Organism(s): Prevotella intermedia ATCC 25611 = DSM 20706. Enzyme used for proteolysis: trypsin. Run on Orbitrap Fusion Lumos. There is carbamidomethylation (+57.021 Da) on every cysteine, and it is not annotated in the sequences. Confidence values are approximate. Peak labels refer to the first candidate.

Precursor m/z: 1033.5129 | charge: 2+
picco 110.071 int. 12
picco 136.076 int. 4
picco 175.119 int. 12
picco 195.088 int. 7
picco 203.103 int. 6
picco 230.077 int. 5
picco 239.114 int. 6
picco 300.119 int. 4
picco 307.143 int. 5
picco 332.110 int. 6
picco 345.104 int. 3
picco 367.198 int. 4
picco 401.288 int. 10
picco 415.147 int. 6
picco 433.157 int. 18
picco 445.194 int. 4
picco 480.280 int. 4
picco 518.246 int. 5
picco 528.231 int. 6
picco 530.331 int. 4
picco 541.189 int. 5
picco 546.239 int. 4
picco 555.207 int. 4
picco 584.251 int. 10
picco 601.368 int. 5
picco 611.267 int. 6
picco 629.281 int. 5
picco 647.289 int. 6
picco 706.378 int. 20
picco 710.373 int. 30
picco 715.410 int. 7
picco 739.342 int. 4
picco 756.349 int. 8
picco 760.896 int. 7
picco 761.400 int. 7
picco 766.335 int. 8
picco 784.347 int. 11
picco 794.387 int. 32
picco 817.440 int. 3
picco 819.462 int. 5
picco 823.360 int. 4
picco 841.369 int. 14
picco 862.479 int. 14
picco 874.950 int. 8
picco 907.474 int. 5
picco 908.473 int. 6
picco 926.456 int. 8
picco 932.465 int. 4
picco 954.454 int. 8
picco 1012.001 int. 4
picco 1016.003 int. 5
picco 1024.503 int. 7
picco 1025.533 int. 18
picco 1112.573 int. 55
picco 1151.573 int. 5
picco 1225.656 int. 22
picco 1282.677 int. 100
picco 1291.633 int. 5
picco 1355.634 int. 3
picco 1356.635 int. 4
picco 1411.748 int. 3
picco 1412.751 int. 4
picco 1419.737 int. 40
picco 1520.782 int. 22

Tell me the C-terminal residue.
R, arginine.

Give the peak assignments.
110.071 [imm. H], 136.076 [imm. Y], 175.119 [y1], 195.088 [int(HG)], 203.103 [b2], 239.114 [int(TH)], 300.119 [b3-H2O], 332.110 [int(TDD)], 401.288 [y3], 415.147 [b4-H2O], 433.157 [b4], 445.194 [int(TDDL)], 518.246 [a5], 528.231 [b5-H2O], 530.331 [y4], 546.239 [b5], 601.368 [y5], 629.281 [b6-H2O], 647.289 [b6], 710.373 [y12++], 715.410 [y6], 756.349 [a7], 760.896 [y13++], 761.400 [y13++ 13C], 766.335 [b7-H2O], 784.347 [b7], 817.440 [y14++], 823.360 [b8-H2O], 841.369 [b8], 862.479 [y7], 874.950 [y15++], 926.456 [a9], 932.465 [y16++], 954.454 [b9], 1024.503 [parent-H2O++], 1025.533 [y8], 1112.573 [y9], 1225.656 [y10], 1282.677 [y11], 1419.737 [y12], 1520.782 [y13]

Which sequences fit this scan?
TTDDLTHGISYFNAELLR, probability 99%
Apparently also in the isolation window: NDDTTYGM[+15.9949]GWLPLGGYCK (2+), giving 230.077 [b2], 307.143 [y2], 345.104 [b3], 584.251 [y5], 794.387 [y7], 907.474 [y8]